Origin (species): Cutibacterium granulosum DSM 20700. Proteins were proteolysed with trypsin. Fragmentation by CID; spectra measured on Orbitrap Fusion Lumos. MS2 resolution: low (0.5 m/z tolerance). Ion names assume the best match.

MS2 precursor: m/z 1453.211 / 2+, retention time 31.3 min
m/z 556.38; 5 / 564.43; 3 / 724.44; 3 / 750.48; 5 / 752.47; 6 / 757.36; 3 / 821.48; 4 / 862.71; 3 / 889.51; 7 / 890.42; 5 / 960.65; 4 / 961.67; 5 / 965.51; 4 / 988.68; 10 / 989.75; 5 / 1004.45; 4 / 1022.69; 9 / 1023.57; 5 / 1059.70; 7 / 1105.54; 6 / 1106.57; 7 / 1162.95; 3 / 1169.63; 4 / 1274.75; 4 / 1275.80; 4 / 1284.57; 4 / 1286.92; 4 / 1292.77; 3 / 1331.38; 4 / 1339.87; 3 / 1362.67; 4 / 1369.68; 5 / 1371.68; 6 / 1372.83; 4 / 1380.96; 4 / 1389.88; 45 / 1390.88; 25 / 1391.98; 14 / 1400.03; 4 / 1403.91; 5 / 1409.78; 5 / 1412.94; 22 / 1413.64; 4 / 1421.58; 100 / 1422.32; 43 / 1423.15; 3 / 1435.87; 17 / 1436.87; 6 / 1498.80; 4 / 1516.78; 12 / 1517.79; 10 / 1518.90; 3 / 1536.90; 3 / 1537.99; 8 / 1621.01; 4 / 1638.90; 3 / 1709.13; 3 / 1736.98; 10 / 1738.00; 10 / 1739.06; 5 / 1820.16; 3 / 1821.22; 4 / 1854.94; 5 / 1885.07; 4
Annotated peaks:
564.43 y5
750.48 y7
821.48 y8
965.51 y10
1022.69 y11
1169.63 y12
1369.68 y14
1516.78 y15
556.38 b6
752.47 b8
889.51 b9
988.68 b10
1059.70 b11
1274.75 b13
1389.88 b14
1536.90 b15
1736.98 b17
1498.80 y15-H2O
1621.01 b16-NH3
724.44 a8
960.65 a10
989.75 b10 iso1
1023.57 y11 iso1
1275.80 b13 iso1
1390.88 b14 iso1
1517.79 y15 iso1
1738.00 b17 iso1
Call: ATIGGRPVHVASQDFTVM[+15.9949]GGSAGETQSTK (secure, 99%)
Molecular formula: C121H197N37O44S | Calculated monoisotopic mass: 2904.4036 Da | Cleavages seen: 14 of 28 | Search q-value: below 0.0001 | From protein: Methylmalonyl-CoA carboxyltransferase (H641_04588, U1EZ43) | Organism: Cutibacterium granulosum | Neutral mass: 2904.407 Da